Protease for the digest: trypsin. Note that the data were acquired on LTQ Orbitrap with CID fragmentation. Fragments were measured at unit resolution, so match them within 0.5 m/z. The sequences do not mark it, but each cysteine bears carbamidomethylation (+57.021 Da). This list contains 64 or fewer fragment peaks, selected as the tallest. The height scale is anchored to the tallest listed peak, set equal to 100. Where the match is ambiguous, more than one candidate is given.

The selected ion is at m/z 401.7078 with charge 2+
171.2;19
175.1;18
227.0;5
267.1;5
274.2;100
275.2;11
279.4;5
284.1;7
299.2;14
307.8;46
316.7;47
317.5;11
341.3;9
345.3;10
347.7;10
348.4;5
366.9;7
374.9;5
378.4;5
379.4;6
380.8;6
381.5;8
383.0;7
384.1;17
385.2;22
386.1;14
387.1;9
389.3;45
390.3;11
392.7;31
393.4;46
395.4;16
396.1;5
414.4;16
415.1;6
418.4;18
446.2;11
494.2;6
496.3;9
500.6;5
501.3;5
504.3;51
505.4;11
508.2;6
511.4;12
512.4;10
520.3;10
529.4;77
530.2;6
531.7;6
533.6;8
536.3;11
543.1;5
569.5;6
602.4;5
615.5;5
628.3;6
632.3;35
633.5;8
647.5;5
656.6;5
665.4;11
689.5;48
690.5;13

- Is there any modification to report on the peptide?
  No, nothing to report.

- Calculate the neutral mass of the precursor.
  Mass (neutral) 801.401 Da, computed as (m/z − 1.00728) × 2.

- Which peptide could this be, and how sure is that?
  LGQDDVR, near certain

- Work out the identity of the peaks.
  175.1 [y1], 274.2 [y2], 389.3 [y3], 504.3 [y4], 632.3 [y5], 316.7 [y5++], 689.5 [y6], 345.3 [y6++], 171.2 [b2], 299.2 [b3], 414.4 [b4], 529.4 [b5], 628.3 [b6], 501.3 [a5], 392.7 [p-H2O++], 390.3 [y3 M+1], 505.4 [y4 M+1], 530.2 [b5 M+1], 633.5 [y5 M+1], 690.5 [y6 M+1]

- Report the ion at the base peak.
  m/z 274.2 represents y2, namely the last 2 residues (VR), charge 1+.

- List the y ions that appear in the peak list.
  y1, y2, y3, y4, y5 and y6.

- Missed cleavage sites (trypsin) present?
  None were missed.

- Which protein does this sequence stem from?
  Inositol monophosphatase (E0H31_03305, A0A8G2MU72, Rhizobium leguminosarum), residues 29 to 35.